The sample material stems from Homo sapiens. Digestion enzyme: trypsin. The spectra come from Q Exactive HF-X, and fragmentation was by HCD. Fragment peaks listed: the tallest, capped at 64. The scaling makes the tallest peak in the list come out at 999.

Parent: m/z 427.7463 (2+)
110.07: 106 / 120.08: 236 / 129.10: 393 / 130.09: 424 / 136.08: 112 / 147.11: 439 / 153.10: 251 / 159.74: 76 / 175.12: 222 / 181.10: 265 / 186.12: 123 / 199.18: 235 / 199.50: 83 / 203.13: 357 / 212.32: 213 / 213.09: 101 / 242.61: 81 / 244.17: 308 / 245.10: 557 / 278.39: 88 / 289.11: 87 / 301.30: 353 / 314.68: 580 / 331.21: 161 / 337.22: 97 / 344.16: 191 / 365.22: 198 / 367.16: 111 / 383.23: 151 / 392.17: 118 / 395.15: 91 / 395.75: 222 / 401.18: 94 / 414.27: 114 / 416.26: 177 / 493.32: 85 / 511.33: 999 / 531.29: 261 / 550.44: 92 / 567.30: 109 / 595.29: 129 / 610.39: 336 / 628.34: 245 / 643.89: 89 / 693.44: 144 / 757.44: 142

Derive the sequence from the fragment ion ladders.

The precursor appears at m/z 427.7463 with charge 2+; its neutral mass is 853.478 Da.

Start at 19.018 (water plus a proton) and follow the y series from the C-terminus:
y1 147.11: +128.09 = K
y? 414.27: +267.16 = an unread stretch
y? 511.33: +97.06 = P
y? 610.39: +99.06 = V
y? 757.44: +147.05 = M(+15.99)
Subtract the last y ion from the whole peptide (MH+): 97.05 = P

The b series goes from the N-terminus, and its starting value is a proton (1.007):
b2 245.10: +244.09 = a mass that would fit M(+15.99) + P
b3 344.16: +99.06 = V
b? 595.29: +251.13 = an unread stretch
Whole peptide (MH+, less water) minus the last b ion: 241.18 = a mass that would fit K + L/I

Between the cleavages of b 595.29 and y 414.27, by the precursor mass: 154.07 = a mass that would fit G + P
Between the cleavages of b 595.29 and y 147.11, by the precursor mass: 113.09 = L/I

Sequence with mass gaps: PM[+15.9949]VP<154.07>LK. L = Leu or Ile.

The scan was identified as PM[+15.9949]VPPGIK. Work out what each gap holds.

154.07 Da is PG, whose residues add up to 154.074.
Calculated mass 853.473 Da; observed 853.478 Da.

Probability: 0.95
Not ruled out: P[+15.9949]MVPPGIK (0.05)
Peak labels for the first candidate: y5 511.33 | b2 245.10 | y1 147.11 | y1-NH3 130.09 | y1-H2O 129.10 | y6 610.39 | b2-CH4SO 181.10 | b6-CH4SO 531.29 | p-CH4SO 2+ 395.75 | internal-PPGI 365.22 | b3 344.16 | y7-CH4SO 693.44 | y7 757.44 | b6 595.29 | y4 414.27 | a6 567.30